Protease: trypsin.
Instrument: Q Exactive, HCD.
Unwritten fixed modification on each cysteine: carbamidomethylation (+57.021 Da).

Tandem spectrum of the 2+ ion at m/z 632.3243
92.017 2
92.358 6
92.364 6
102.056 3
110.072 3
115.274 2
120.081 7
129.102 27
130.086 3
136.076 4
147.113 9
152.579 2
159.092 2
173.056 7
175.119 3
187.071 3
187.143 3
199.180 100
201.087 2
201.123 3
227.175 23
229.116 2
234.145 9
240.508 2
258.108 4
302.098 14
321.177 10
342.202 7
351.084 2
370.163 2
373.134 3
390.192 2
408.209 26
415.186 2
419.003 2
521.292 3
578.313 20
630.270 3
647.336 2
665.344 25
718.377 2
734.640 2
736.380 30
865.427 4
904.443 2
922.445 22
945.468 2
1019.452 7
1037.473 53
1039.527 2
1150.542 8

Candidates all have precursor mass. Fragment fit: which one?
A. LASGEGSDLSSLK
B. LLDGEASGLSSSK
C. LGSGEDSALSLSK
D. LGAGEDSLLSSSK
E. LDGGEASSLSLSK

B = LLDGEASGLSSSK. Per candidate, the matched b and y ions number 2 for A, 13 for B, 3 for C, 7 for D and 5 for E.

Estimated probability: 0.99
Explained peaks:
y1 +K 147.113
y2 +S 234.145
y3 +S 321.177
y4 +S 408.209
y5 +L 521.292
y6 +G 578.313
y7 +S 665.344
y8 +A 736.380
y9 +E 865.427
y10 +G 922.445
y11 +D 1037.473
b2 +LL 227.175
b3 +D 342.202
y1-H2O 129.102
y1-NH3 130.086
y7-H2O 647.336
y8-H2O 718.377
y10-H2O 904.443
y11-H2O 1019.452
a2 199.180
int DG 173.056
int GE 187.071
int EA 201.087
int LS 201.123
int LD 229.116
int GEA 258.108
int DGE 302.098
int DGEA 373.134
immonium E 102.056